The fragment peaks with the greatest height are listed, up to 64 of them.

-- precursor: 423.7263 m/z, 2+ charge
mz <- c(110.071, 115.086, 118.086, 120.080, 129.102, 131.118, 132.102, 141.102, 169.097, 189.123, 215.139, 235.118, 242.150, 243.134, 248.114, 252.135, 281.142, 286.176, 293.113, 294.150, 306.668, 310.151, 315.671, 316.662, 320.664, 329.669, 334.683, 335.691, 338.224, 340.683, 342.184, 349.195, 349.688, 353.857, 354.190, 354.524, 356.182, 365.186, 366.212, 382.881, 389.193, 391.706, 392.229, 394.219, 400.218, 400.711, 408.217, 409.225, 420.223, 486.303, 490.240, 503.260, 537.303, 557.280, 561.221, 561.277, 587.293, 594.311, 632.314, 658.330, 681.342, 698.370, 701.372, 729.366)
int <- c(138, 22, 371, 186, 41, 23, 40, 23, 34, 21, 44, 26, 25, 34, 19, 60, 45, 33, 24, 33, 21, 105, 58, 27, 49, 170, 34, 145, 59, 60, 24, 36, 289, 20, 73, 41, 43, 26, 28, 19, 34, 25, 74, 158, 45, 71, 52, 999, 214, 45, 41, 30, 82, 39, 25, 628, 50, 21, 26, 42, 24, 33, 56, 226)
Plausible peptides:
#1 ATHPPGPAV	very strong
PTMs: none
Elemental formula: C38H59N11O11
Calculated monoisotopic mass: 845.4396 Da
Precursor error: -1.8 ppm
Backbone bonds with an ion: 4 of 8
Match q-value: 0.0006
Taxon: Homo sapiens
Neutral mass: 845.438 Da
Order not shown by the fragments: A1-H3, P4-G6
Peak identities: 118.086 -> y_1+, 189.123 -> y_2+, 286.176 -> y_3+, 537.303 -> y_6+, 310.151 -> b_3+, 561.277 -> b_6+, 281.142 -> b_6++, 658.330 -> b_7+, 329.669 -> b_7++, 729.366 -> b_8+, 365.186 -> b_8++, 389.193 -> b_4-H2O+, 320.664 -> b_7-H2O++, 356.182 -> b_8-H2O++, 701.372 -> a_8+, 252.135 -> int. PPG, 420.223 -> int. PPGPA, 110.071 -> Imm-H

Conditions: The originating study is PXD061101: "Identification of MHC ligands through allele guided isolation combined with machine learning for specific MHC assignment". The sample material stems from Homo sapiens. Recorded for this sample: strain: LP-1; material: cell line MHC class I immunopeptides; extract: sequential acetonitrile elution (mix). No protease was added before measurement. Mass spectrometer Q Exactive, fragmentation HCD.